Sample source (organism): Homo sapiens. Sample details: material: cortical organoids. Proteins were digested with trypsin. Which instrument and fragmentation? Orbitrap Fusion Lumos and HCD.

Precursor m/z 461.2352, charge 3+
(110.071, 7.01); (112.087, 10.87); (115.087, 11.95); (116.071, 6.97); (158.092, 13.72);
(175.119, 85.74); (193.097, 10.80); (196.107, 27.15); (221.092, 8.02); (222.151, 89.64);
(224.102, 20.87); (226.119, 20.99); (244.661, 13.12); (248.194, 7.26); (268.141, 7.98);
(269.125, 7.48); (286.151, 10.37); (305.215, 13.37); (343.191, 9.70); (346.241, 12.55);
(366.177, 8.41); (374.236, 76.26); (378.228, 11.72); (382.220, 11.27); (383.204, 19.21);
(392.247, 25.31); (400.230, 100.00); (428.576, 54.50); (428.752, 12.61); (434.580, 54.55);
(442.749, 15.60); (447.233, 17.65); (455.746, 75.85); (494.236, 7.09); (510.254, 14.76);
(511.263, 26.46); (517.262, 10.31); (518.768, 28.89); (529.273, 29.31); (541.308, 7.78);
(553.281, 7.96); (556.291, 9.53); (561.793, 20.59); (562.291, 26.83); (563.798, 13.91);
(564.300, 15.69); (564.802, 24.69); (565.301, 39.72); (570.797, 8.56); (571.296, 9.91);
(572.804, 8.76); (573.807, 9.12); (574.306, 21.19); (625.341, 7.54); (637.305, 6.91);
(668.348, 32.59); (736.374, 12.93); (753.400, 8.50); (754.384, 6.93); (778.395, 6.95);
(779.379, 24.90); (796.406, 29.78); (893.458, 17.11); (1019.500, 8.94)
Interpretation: (+304.21)-S(+79.97)PQREPQR
Posterior probability: 99%
Modifications: a TMTpro tag on the N-terminus and phosphorylation on S1 | Calculated mass: 1380.6836 Da | Error: +0.1 ppm | Bonds covered: 5 of 7 | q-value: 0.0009 | Protein: Serine/threonine-protein kinase PAK 4 (PAK4, O96013) | Taxon: Homo sapiens | Neutral mass: 1380.684 Da | Order taken from the database: P2-Q3, P6-Q7
Ions assigned:
400.230	y3
175.119	y1
455.746	y7 2+
428.576	parent-H3PO4 3+
668.348	y5-NH3
796.406	y6-NH3
529.273	y4
511.263	y4-H2O
383.204	y3-NH3
447.233	y7-NH3 2+
893.458	y7-NH3
442.749	b5-H3PO4 2+
158.092	y1-NH3
305.215	intact tag
736.374	int(PQREPQ)
378.228	b4-H3PO4 2+
382.220	y3-H2O
112.087	R-NH3 immonium
286.151	y2-NH3
343.191	y5 2+